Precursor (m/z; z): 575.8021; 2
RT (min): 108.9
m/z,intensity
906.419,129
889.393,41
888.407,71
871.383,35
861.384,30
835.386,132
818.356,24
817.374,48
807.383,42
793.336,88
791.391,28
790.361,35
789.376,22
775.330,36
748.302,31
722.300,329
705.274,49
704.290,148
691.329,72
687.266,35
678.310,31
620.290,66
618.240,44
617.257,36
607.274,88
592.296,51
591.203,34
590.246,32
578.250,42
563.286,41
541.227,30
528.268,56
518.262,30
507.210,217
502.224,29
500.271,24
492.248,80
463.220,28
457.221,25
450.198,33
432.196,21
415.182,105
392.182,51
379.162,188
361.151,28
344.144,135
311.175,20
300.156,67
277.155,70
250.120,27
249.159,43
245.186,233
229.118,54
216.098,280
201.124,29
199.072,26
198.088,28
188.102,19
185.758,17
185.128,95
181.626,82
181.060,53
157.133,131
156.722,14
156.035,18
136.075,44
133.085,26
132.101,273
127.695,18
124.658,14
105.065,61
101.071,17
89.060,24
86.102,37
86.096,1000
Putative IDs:
1. SQYLDDIAIL (0.99)
Modifications: none | Mass error: -1.8 ppm | Bonds covered: 8 of 9 | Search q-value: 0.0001
Fragment assignments:
- 132.101: y1
- 245.186: y2
- 216.098: b2
- 379.162: b3
- 492.248: b4
- 607.274: b5
- 722.300: b6
- 835.386: b7
- 906.419: b8
- 198.088: b2-H2O
- 199.072: b2-NH3
- 361.151: b3-H2O
- 590.246: b5-NH3
- 704.290: b6-H2O
- 705.274: b6-NH3
- 817.374: b7-H2O
- 818.356: b7-NH3
- 888.407: b8-H2O
- 889.393: b8-NH3
- 188.102: a2
- 157.133: internal-IA-CO
- 185.128: internal-IA
- 201.124: internal-LD-CO
- 229.118: internal-LD
- 249.159: internal-YL-CO
- 277.155: internal-YL
- 300.156: internal-DIA
- 344.144: internal-LDD
- 392.182: internal-YLD
- 415.182: internal-DDIA
- 507.210: internal-YLDD
- 86.096: Imm-L/I
- 101.071: Imm-Q
- 136.075: Imm-Y

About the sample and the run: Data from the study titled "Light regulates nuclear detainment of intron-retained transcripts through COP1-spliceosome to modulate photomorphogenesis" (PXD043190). Biological source: Arabidopsis thaliana. The study asks how light and the E3 ligase COP1 control intron retention and nuclear detainment of intron-retained transcripts through the spliceosome during Arabidopsis seedling photomorphogenesis. For this proteomics part, tagged dominant cop1-6 suppressor proteins (DCS1–DCS6) were immunoprecipitated from overexpression lines, and co-purified proteins were identified to define the DCS interactomes and their links to the spliceosome. Immunoprecipitation of tagged DCS proteins, on-bead Lys-C/trypsin digestion, StageTip cleanup; Easy-nLC 1200 with a 35 cm C18 column, 75 min gradient; Orbitrap Eclipse DDA with HCD fragmentation and ion-trap MS2. Sample details: genotype: DCS1 overexpression (YFP tag); treatment: immunoprecipitation bait DCS1 (YFP tag). Protease: trypsin. Fragmentation technique: HCD.